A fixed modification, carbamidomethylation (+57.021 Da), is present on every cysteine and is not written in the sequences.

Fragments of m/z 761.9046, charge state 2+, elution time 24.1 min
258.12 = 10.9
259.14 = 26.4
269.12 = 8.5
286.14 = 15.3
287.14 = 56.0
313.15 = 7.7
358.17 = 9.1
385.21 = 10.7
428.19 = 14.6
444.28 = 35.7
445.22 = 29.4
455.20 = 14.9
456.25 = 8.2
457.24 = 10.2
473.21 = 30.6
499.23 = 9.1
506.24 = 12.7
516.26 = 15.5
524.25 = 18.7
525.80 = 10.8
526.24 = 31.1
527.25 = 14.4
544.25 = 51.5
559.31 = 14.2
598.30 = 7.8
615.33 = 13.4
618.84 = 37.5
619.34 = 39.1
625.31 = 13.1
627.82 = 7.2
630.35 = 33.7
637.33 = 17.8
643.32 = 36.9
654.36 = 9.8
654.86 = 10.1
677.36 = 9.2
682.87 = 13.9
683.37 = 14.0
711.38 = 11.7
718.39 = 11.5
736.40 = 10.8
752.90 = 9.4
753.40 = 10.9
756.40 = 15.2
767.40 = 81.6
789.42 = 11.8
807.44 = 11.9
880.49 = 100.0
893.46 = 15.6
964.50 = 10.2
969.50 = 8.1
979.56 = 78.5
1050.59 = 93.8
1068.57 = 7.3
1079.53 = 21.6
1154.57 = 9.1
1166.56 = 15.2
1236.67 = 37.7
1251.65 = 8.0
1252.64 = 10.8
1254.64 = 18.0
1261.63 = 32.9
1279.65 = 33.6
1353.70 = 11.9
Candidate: TGGAWAVIHADSLPK
Est. probability: 0.99
Mods: none; Molecular formula: C69H107N19O20; Precursor error: +0.4 ppm; Protein: NADH-quinone oxidoreductase subunit C (nuoC, Q1D8S6); Position in protein: 4-18; Organism: Myxococcus xanthus; Observed mass: 1521.795 Da; Order taken from the database: P14-K15
What each peak is: 444.28 (y4), 559.31 (y5), 630.35 (y6), 767.40 (y7), 880.49 (y8), 979.56 (y9), 1050.59 (y10), 525.80 (y10++), 1236.67 (y11), 618.84 (y11++), 654.36 (y12++), 682.87 (y13++), 711.38 (y14++), 287.14 (b4), 473.21 (b5), 544.25 (b6), 643.32 (b7), 756.40 (b8), 893.46 (b9), 964.50 (b10), 1079.53 (b11), 1166.56 (b12), 1279.65 (b13), 269.12 (b4-H2O), 455.20 (b5-H2O), 526.24 (b6-H2O), 625.31 (b7-H2O), 1261.63 (b13-H2O), 259.14 (a4), 445.22 (a5), 516.26 (a6), 615.33 (a7), 1251.65 (a13), 752.90 (precursor-H2O++), 619.34 (y11++ isotope), 654.86 (y12++ isotope), 683.37 (y13++ isotope), 753.40 (precursor-H2O++ isotope), 1252.64 (a13 isotope)

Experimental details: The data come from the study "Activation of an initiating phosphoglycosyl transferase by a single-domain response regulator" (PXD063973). The sample material stems from Myxococcus xanthus DK 1622. Conditions of this sample: strain: DK1622 background; material: cells. Digested with trypsin. The measurements used Orbitrap Exploris 480 as the mass spectrometer and HCD for fragmentation.